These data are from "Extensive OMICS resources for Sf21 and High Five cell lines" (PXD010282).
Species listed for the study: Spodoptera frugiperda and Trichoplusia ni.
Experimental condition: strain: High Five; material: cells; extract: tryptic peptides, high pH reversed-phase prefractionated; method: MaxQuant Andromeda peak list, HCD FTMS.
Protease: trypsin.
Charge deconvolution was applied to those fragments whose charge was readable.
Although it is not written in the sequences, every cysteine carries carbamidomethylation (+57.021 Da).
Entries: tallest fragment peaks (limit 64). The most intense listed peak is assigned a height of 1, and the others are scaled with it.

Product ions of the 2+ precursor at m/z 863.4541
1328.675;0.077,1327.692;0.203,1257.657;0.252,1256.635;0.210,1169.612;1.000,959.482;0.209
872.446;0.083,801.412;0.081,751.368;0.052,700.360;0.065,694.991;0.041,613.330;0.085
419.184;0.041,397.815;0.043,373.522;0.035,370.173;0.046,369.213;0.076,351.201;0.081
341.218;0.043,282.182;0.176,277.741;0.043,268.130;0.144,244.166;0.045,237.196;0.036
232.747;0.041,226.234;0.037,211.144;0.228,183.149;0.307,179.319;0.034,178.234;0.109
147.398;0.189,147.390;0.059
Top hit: STPIASPLSATSPNASPK (confident)
PTMs: none | Chemical formula: C74H124N20O27 | Mass error: -0.5 ppm | Intensity explained: 71% | Backbone bonds with an ion: 9 of 17 | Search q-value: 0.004 | Organism: Trichoplusia ni | Measured neutral mass: 1724.894 Da
Assignments: y2 (244.166), y6 (613.330), y7 (700.360), y8 (801.412), y9 (872.446), y10 (959.482), y12 (1169.612), y13 (1256.635), y14 (1327.692), b3-H2O (268.130), int. PI-CO (183.149), int. PI (211.144), int. PIA (282.182), int. PIAS (369.213), int. SPNA (370.173)